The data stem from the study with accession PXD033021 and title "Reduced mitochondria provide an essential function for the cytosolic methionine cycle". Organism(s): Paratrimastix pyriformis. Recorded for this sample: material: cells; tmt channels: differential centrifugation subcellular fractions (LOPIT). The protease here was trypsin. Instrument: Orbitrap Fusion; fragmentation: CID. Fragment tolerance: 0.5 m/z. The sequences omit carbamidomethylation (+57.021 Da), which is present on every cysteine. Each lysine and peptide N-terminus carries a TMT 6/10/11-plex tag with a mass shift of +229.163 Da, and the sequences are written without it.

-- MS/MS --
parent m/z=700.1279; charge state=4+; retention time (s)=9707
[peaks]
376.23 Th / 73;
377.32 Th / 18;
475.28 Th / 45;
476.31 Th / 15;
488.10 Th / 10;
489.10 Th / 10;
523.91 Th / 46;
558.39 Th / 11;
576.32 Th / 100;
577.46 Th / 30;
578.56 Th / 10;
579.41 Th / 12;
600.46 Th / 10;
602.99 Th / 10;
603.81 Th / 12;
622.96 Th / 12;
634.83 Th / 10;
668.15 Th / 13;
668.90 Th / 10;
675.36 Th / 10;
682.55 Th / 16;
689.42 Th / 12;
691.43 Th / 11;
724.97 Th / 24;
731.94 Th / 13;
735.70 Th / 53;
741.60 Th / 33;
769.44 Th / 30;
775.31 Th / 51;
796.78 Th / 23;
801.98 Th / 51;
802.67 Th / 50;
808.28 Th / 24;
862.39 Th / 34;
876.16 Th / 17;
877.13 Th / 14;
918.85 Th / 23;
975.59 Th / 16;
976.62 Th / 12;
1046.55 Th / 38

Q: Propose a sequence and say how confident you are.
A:
* ILGEYGIACELNCIEGSITVK - 99%

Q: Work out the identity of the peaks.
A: [(376.23, "y1"), (475.28, "y2"), (576.32, "y3"), (689.42, "y4"), (675.36, "y10(2+)"), (731.94, "y11(2+)"), (796.78, "y12(2+)"), (862.39, "b6"), (975.59, "b7"), (1046.55, "b8"), (523.91, "b8(2+)"), (668.15, "b10(2+)"), (724.97, "b11(2+)"), (377.32, "y1 13C"), (476.31, "y2 13C"), (577.46, "y3 13C"), (976.62, "b7 13C")]

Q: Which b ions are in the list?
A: b6, b7, b8, b10 and b11.

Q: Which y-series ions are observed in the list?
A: y1, y2, y3, y4, y10, y11 and y12.

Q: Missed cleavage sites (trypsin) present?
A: No site was missed.

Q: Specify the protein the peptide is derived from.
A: KRR1 small subunit processome component (PAPYR_3684, A0ABQ8UPA3), residues 81 to 101.